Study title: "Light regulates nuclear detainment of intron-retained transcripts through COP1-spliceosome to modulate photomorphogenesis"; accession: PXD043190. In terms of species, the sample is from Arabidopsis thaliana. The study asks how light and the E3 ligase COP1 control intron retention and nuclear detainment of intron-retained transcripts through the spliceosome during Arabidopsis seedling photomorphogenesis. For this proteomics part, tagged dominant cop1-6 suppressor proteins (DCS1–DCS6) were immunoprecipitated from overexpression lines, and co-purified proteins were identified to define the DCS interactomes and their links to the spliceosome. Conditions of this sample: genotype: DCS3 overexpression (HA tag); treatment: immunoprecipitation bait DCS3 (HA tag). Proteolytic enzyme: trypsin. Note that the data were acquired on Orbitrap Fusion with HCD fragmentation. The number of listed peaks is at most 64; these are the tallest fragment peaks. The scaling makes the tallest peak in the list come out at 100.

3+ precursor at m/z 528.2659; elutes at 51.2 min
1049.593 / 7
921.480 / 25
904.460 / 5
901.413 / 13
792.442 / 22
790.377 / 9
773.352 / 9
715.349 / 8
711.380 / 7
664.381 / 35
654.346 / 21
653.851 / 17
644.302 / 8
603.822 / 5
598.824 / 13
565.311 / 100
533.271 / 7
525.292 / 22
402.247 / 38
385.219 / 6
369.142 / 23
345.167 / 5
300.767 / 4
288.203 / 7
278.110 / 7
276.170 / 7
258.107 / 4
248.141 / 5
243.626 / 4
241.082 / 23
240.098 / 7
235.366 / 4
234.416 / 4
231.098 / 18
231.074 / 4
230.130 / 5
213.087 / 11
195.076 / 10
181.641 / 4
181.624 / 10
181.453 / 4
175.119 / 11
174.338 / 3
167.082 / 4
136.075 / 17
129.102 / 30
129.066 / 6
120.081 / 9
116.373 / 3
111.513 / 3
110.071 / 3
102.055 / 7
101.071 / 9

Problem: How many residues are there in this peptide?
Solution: It contains 12 residues.

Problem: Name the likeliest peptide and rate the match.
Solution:
#1 EEQFKEQVYNLR	0.98

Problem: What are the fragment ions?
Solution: Imm-Q at 101.07 | a1 at 102.06 | Imm-F at 120.08 | Imm-Y at 136.08 | y1 at 175.12 | a2 at 231.10 | internal EQ-H2O at 240.10 | b2-H2O at 241.08 | internal EQ at 258.11 | internal FK at 276.17 | y2 at 288.20 | b3-H2O at 369.14 | y3-NH3 at 385.22 | y3 at 402.25 | y8²⁺ at 525.29 | internal EQFK at 533.27 | y4 at 565.31 | y9²⁺ at 598.82 | b5-H2O at 644.30 | y10-H2O²⁺ at 653.85 | y10-NH3²⁺ at 654.35 | y5 at 664.38 | b6-H2O at 773.35 | y6 at 792.44 | b7-H2O at 901.41 | y7-NH3 at 904.46 | y7 at 921.48